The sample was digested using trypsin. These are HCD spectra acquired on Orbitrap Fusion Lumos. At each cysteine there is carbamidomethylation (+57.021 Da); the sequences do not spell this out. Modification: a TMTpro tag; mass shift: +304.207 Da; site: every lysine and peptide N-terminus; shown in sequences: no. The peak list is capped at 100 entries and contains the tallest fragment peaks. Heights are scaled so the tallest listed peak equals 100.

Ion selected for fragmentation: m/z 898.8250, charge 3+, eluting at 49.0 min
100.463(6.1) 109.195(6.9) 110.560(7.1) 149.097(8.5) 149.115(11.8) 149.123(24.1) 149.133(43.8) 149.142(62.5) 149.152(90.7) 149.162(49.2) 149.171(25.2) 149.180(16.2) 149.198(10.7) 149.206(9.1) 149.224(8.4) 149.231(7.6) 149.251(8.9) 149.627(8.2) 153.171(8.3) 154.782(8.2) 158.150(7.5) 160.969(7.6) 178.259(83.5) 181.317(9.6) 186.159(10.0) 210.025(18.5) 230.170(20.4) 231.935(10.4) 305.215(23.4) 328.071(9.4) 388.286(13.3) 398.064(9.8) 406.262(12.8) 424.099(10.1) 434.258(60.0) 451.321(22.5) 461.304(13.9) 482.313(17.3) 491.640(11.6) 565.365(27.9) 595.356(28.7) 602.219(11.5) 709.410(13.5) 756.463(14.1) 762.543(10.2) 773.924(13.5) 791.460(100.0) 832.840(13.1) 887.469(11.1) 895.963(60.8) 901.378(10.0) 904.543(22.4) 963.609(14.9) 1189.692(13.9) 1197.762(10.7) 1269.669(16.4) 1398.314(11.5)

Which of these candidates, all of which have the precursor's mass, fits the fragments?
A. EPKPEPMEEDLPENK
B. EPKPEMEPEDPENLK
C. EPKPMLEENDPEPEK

Candidate A.

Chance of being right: 0.99
Peaks accounted for: 451.321 y1, 565.365 y2, 791.460 y4, 904.543 y5, 434.258 b1, 963.609 b3, 482.313 b3^2, 1189.692 b5, 595.356 b5^2, 709.410 b7^2, 773.924 b8^2, 895.963 b10^2, 406.262 a1, 756.463 internal-PKPE, 305.215 intact tag